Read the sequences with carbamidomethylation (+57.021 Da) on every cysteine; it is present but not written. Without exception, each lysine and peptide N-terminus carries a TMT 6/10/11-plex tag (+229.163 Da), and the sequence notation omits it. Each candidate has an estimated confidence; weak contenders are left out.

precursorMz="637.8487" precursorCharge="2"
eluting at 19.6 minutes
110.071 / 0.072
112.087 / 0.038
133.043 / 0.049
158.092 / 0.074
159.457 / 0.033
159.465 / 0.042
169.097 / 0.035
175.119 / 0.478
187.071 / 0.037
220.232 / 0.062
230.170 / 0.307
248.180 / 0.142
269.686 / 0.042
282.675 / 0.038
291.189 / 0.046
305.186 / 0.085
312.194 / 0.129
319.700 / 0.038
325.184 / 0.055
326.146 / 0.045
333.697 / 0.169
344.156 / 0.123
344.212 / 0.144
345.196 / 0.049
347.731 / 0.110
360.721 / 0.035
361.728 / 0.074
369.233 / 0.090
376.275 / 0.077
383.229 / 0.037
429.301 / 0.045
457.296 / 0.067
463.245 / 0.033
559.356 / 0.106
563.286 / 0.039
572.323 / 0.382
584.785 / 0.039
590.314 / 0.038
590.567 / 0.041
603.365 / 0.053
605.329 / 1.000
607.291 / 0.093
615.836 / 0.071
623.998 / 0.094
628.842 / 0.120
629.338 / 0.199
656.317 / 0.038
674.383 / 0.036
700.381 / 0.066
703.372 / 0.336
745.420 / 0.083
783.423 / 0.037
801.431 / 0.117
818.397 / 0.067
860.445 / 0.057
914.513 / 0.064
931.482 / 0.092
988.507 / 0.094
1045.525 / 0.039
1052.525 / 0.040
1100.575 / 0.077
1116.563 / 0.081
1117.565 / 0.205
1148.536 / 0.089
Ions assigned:
175.119  y1
572.323  b3
703.372  y6
230.170  tag ion
629.338  precursor-NH3^2+
344.212  b1
344.156  y3-NH3
628.842  precursor-H2O^2+
801.431  b5
931.482  y8
1100.575  b8
158.092  y1-NH3
457.296  b2
818.397  y7
700.381  b4
914.513  b6
429.301  a2
112.087  imm R-NH3
783.423  b5-H2O
Sequence: NIDQTIGER
Match confidence: 99%
Also possible: -
Mods: only the fixed ones | Molecular formula: C50[13C]4H92N15[15N]O19 | Calculated monoisotopic mass: 1273.6829 Da | Mass error: -0.1 ppm | Explained intensity: 42% | Bond coverage: 7 of 8 | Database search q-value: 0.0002 | Observed mass: 1273.683 Da

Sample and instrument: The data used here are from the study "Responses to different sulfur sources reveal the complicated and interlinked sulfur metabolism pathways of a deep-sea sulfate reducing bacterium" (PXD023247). The biological material was derived from Oceanidesulfovibrio marinus. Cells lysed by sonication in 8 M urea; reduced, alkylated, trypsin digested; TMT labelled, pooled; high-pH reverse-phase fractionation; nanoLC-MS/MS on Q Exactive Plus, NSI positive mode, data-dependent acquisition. Sample details: run type: fraction series; strain: CS1; material: cells. The protease used was trypsin. Spectra were acquired by HCD fragmentation; the instrument was Q Exactive Plus.